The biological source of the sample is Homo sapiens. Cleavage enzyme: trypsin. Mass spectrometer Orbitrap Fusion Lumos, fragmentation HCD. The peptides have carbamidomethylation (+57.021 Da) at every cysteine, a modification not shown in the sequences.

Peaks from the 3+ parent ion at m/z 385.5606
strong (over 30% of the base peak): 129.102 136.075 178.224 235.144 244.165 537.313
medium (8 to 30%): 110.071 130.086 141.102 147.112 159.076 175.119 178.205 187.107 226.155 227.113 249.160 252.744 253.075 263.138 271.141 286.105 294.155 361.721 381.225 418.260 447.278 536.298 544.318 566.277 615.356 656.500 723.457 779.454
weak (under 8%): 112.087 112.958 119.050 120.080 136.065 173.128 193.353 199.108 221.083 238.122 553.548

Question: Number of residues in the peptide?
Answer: A total of 9 residues.

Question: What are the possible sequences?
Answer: VYLK(gg)GVHPK
Estimated probability: 0.99

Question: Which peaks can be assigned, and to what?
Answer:
ion	m/z
Imm-H	110.07
y1-H2O	129.10
y1-NH3	130.09
Imm-Y	136.08
y1	147.11
y2-H2O	226.16
a2	235.14
y2	244.17
b2	263.14
int GVH	294.16
y3	381.23
y5	537.31
y6	779.45

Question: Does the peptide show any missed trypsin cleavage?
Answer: No, none.

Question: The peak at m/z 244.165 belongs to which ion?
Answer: The m/z 244.165 peak is y2, meaning the last 2 residues (PK), charge 1+.

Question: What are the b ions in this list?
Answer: b2.